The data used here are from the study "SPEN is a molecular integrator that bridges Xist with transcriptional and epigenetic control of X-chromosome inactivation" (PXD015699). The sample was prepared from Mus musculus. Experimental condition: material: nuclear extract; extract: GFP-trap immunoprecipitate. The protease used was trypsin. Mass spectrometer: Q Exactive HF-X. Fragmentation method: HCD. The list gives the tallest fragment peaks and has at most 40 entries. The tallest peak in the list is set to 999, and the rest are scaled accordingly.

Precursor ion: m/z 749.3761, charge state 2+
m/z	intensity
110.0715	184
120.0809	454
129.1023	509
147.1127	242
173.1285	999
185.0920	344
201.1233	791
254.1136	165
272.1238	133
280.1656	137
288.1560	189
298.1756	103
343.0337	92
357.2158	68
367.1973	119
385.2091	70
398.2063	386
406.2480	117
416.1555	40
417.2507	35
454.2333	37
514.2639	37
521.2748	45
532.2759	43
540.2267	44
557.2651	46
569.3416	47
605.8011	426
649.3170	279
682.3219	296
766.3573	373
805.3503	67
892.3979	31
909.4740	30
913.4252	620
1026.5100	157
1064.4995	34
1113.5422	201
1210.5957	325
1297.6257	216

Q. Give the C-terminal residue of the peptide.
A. Lysine, K.

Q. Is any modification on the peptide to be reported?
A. None.

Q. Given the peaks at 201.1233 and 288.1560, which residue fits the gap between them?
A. Observed 87.0327, residue mass 87.0320, matched to serine (S).

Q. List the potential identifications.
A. SISPSIFGGMDMKK (prob. 99%)

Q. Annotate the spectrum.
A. imm. F at 120.0809, y1-H2O at 129.1023, y1 at 147.1127, a2 at 173.1285, int SP at 185.0920, b2 at 201.1233, int SPS-H2O at 254.1136, int SPS at 272.1238, int ISP-H2O at 280.1656, b3 at 288.1560, int ISP at 298.1756, a4 at 357.2158, b4-H2O at 367.1973, b4 at 385.2091, y3 at 406.2480, b5-H2O at 454.2333, y4 at 521.2748, y11²⁺ at 605.8011, y12²⁺ at 649.3170, y7 at 766.3573, y8 at 913.4252, y9 at 1026.5100, y10 at 1113.5422, y11 at 1210.5957, y12 at 1297.6257